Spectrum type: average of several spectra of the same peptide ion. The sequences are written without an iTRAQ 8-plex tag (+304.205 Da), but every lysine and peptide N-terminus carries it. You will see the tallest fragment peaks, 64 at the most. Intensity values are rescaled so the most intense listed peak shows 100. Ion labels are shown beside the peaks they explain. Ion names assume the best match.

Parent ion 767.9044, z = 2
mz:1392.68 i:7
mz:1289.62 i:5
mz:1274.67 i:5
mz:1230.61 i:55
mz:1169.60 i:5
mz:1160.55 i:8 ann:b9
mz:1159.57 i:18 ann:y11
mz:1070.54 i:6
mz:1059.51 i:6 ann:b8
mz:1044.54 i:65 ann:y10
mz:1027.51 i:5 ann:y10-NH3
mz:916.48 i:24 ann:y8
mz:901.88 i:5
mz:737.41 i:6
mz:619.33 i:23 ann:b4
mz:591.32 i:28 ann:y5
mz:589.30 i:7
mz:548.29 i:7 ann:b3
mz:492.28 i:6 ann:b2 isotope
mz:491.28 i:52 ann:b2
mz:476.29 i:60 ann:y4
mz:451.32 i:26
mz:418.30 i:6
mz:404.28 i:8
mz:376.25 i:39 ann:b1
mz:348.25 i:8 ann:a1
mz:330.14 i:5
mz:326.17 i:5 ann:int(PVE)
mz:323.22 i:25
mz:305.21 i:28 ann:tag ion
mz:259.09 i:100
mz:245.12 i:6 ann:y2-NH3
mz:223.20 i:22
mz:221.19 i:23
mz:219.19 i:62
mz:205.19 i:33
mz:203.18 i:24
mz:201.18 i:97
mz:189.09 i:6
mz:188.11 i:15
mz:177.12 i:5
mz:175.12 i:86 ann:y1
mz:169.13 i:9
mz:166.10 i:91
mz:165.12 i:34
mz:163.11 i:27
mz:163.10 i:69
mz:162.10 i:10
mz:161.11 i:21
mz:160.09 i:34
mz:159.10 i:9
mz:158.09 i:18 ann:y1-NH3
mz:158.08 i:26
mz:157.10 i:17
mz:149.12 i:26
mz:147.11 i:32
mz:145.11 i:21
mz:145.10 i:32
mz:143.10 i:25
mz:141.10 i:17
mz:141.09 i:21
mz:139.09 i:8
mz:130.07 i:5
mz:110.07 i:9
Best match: ADGAPVEDTLSR [99%]
Monoisotopic mass: 1533.7942 Da
Matched intensity: 31%
Bond coverage: 8 of 11
Order taken from the database: P5-E7, L10-S11

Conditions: Species of origin: Escherichia coli. The peptide ions were fragmented by HCD.